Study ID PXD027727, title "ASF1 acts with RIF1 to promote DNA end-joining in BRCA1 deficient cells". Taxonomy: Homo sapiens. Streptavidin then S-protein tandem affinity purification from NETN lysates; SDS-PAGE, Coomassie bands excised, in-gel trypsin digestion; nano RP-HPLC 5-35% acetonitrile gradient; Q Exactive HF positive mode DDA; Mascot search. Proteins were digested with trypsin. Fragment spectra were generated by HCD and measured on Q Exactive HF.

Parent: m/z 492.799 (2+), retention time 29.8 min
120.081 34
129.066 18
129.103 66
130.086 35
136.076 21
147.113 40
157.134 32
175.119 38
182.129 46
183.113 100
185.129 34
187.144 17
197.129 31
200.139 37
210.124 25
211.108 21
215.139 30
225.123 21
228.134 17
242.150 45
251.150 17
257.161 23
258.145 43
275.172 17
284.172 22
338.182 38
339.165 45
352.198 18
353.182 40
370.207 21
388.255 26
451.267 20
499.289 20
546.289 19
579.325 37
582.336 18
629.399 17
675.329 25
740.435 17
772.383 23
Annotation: 147.113 -> y1 +K | 275.172 -> y2 +Q | 388.255 -> y3 +L | 629.399 -> y5 +LQ | 228.134 -> b2 +QV | 129.103 -> y1-H2O | 130.086 -> y1-NH3 | 257.161 -> y2-H2O | 258.145 -> y2-NH3 | 499.289 -> y4-NH3 | 740.435 -> y6-NH3 | 210.124 -> b2-H2O | 211.108 -> b2-NH3 | 338.182 -> b3-H2O | 339.165 -> b3-NH3 | 451.267 -> b4-H2O | 579.325 -> b5-H2O | 200.139 -> a2 | 370.207 -> internal-QLQ
Assignment: QVQLQLQK
Chance of being right: 99%
Could also be: none
Chemical formula: C43H77N13O13; Calculated mass: 983.5764 Da; Share of listed intensity explained: 47%; Cleavages seen: 5 of 7; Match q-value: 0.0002; Observed mass: 983.583 Da; Residues the ladder does not order: Q1-V2, L4-Q5